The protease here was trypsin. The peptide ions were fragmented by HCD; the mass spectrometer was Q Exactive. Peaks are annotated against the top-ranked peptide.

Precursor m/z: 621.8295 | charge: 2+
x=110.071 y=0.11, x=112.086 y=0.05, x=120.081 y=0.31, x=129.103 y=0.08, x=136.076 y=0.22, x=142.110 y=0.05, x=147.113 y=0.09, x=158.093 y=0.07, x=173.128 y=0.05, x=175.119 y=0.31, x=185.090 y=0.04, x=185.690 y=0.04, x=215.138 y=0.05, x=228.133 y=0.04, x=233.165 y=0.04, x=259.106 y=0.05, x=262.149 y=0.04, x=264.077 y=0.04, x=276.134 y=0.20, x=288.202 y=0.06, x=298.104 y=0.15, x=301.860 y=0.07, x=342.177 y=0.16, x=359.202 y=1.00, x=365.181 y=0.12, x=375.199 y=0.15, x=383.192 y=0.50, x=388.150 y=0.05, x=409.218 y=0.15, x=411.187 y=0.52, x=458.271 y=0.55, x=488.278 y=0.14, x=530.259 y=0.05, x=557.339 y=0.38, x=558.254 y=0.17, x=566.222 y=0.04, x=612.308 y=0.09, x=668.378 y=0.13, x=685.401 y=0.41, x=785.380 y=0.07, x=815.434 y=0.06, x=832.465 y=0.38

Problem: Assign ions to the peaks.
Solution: 112.086 is Imm-R-17; 120.081 is Imm-F; 158.093 is y1-17; 175.119 is y1; 185.090 is int(PS); 228.133 is int(QV); 262.149 is y2; 276.134 is int(FQ); 298.104 is b3; 342.177 is y3-17; 359.202 is y3; 375.199 is int(FQV); 383.192 is a4; 411.187 is b4; 458.271 is y4; 530.259 is a5; 557.339 is y5; 558.254 is b5; 685.401 is y6; 785.380 is b7; 815.434 is y7-17; 832.465 is y7

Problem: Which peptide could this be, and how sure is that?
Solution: (pyro)-QGEIFQVVPSR
Estimated probability: 99%

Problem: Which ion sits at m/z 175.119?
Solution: That peak, m/z 175.119, is y1: the last residue (R), charge 1+.

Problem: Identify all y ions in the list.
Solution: y1, y2, y3, y4, y5, y6 and y7.

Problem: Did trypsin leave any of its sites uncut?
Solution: No site was missed.